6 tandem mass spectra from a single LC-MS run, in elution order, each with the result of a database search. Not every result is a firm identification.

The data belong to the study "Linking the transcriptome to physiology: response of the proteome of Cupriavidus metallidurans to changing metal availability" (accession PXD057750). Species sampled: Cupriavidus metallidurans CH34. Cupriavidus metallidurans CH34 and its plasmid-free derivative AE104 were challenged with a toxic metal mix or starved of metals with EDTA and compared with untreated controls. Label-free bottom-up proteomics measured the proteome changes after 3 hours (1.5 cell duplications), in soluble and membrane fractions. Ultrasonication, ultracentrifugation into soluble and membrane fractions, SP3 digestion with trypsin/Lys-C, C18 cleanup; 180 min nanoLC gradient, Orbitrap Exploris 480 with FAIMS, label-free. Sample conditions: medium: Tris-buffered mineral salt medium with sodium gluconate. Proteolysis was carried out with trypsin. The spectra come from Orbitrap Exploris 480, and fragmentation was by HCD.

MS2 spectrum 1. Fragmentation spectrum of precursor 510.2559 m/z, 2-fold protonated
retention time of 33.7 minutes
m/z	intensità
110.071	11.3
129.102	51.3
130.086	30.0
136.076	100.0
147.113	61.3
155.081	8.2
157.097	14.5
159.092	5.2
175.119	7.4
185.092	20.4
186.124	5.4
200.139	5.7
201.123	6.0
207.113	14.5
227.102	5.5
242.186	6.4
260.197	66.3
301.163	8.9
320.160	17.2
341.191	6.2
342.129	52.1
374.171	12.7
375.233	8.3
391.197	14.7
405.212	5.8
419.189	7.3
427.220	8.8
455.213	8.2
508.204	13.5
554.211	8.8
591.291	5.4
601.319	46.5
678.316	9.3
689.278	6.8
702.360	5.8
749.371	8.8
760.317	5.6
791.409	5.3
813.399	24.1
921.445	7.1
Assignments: 147.113 (y1), 260.197 (y2), 601.319 (y5), 301.163 (y5^2), 702.360 (y6), 419.189 (b4), 760.317 (b7), 129.102 (y1-18), 130.086 (y1-17), 242.186 (y2-18), 207.113 (a2), 391.197 (a4), 157.097 (internal T(-h2o)T-28), 185.092 (internal T(-h2o)T), 227.102 (internal PE), 342.129 (internal PED), 455.213 (internal PEDI), 136.076 (imm Y)
Putative peptide: AYT(-h2o)TPEDIK
Posterior probability: 80%
Other candidates: AYTT(-h2o)PEDIK (confidence 5%)
The doubt is over which residue is modified.

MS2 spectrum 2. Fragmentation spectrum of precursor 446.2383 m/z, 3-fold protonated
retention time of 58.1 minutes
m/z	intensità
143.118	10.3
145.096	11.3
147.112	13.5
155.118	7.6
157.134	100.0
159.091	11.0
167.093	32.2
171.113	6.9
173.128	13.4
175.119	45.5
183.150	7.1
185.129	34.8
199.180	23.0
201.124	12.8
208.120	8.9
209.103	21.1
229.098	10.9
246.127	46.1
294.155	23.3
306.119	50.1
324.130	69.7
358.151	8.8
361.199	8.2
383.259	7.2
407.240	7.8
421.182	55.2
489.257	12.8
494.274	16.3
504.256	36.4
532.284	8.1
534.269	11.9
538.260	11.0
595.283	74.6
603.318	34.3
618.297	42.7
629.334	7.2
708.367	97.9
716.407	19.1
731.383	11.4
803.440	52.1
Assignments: 147.112 (y1), 504.256 (y3), 603.318 (y4), 716.407 (y5), 803.440 (y6), 209.103 (b2), 324.130 (b3), 421.182 (b4), 534.269 (b5), 306.119 (b3-18), 407.240 (internal LVH(cam)), 494.274 (internal SLVH(cam))
Putative peptide: HADPLSLVH(cam)YK
Posterior probability: 70%

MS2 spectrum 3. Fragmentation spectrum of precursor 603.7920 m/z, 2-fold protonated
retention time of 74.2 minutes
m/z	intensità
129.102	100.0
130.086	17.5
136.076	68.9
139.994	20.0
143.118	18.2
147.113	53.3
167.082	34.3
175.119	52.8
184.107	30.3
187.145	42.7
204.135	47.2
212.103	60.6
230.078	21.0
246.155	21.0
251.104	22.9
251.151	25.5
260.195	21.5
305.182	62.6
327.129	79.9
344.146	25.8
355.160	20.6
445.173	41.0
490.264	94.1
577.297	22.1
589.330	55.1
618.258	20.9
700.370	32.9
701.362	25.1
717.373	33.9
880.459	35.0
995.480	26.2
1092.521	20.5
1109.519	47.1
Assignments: 147.113 (y1), 204.135 (y2), 305.182 (y3), 490.264 (y5), 589.330 (y6), 880.459 (y8), 995.480 (y9), 1109.519 (y10), 212.103 (b2), 327.129 (b3), 618.258 (b5), 129.102 (y1-18), 130.086 (y1-17), 700.370 (y7-17), 184.107 (a2), 230.078 (internal ND), 136.076 (imm Y)
Putative peptide: PNDYQVGQTGK
Posterior probability: 99%

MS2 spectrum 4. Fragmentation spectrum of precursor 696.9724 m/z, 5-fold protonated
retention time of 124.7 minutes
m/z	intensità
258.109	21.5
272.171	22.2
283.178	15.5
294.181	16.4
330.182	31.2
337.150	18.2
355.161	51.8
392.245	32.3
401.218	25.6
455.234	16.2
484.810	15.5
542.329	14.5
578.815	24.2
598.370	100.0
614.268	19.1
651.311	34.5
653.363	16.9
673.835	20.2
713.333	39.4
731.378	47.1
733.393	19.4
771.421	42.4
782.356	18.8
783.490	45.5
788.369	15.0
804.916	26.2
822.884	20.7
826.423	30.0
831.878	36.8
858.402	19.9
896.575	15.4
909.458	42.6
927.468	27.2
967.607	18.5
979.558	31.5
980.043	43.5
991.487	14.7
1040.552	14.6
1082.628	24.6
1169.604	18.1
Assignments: 272.171 (y2), 598.370 (y6), 783.490 (y7), 392.245 (y7^2), 896.575 (y8), 967.607 (y9), 1082.628 (y10), 979.558 (y18^2), 653.363 (y18^3), 771.421 (y21^3), 614.268 (b6), 713.333 (b7), 826.423 (b8), 927.468 (b9), 1040.552 (b10), 1169.604 (b11), 909.458 (b9-18), 455.234 (b9-18^2), 258.109 (internal QE), 283.178 (internal PGK), 337.150 (internal EPQ-18), 355.161 (internal EPQ)
Putative peptide: GQYGHAVITLEPQEPGKGFEFIDAIK(cam)GGVIPR
Posterior probability: 40%

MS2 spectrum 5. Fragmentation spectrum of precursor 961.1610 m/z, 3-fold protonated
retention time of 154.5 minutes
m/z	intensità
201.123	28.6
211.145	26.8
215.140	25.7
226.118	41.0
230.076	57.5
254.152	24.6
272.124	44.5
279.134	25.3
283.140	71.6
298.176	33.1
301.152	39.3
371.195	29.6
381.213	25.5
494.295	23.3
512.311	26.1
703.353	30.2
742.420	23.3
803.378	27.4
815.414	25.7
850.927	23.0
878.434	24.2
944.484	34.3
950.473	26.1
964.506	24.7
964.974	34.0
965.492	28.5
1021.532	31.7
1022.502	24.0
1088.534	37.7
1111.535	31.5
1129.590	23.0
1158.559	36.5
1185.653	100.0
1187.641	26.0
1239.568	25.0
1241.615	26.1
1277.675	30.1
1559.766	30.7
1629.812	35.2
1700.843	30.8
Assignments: 950.473 (y9), 1158.559 (y11), 1629.812 (y16), 815.414 (y16^2), 1700.843 (y17), 850.927 (y17^2), 964.974 (y19^2), 1021.532 (y20^2), 230.076 (b3), 279.134 (y5-17^2), 254.152 (internal GVP), 272.124 (internal DGV), 298.176 (internal PVT), 301.152 (internal AAGT), 371.195 (internal DLAA), 512.311 (internal PVTTL)
Putative peptide: GDGVPVTTLIDLAAGTQ(deam)IAHTFAGAAEQR
Posterior probability: 80%

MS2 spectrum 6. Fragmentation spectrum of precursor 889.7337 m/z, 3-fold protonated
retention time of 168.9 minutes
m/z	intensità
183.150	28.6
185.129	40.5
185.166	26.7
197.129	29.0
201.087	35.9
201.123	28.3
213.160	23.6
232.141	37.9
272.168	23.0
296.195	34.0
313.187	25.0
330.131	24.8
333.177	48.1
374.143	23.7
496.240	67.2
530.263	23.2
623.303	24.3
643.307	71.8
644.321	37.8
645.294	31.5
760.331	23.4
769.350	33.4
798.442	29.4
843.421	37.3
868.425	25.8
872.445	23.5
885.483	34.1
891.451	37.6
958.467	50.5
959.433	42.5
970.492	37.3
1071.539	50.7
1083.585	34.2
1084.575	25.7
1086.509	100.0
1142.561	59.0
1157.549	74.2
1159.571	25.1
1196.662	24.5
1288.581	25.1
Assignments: 333.177 (y3), 496.240 (y4), 643.307 (y5), 843.421 (y7), 1086.509 (y10), 1157.549 (y11), 1288.581 (y12), 201.087 (b2), 313.187 (internal ALQ)
Putative peptide: EAMDEALQALC(cam)FMAGAN(deam)SIFYGEK
Posterior probability: 90%